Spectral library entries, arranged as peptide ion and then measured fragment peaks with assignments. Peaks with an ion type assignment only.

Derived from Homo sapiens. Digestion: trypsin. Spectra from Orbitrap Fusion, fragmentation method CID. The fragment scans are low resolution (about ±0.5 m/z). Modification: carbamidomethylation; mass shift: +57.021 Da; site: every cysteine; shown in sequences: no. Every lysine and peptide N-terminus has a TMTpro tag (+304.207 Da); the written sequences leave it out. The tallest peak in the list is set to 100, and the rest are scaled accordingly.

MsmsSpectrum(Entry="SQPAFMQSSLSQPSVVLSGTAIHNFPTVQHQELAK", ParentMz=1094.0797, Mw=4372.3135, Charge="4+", peak_list=[(1389.66, 100, "y23^2"), (926.97, 56, "y13^2 or y23^3"), (835.46, 26, "b5"), (1141.88, 20, "y18^2"), (1285.46, 20, "y33^3"), (1596.89, 19, "b12 or y27^2"), (1497.14, 16, "y25^2"), (688.35, 16, "b4"), (966.51, 16, "b6"), (520.32, 14, "b2"), (836.49, 14, "b5+i"), (591.53, 13, "b8^2"), (983.78, 9, "y14^2"), (1181.58, 9, "b8"), (547.82, 8, "b7^2"), (1069.81, 8, "y16^2"), (728.21, 8, "y10^2"), (689.33, 7, "b4+i"), (1029.65, 7, "y6"), (418.33, 7, "b5^2"), (451.26, 7, "y1"), (1579.77, 7, "b12-17"), (764.46, 7, "y4"), (892.60, 7, "y5"), (967.49, 6, "b6+i"), (635.44, 6, "y3")])
ID confidence: confident

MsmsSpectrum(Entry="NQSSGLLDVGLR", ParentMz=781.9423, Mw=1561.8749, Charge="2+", peak_list=[(1119.68, 100, "b8"), (444.28, 85, "y4"), (772.68, 36, "precursor-18^2"), (1120.66, 30, "b8+i"), (445.31, 16, "y4+i"), (1016.73, 12, "y10"), (1004.75, 12, "b7"), (891.55, 12, "b6"), (419.25, 8, "b1"), (547.34, 8, "b2"), (559.36, 8, "y5"), (1005.65, 8, "b7+i"), (1218.79, 8, "b9")])
ID confidence: confident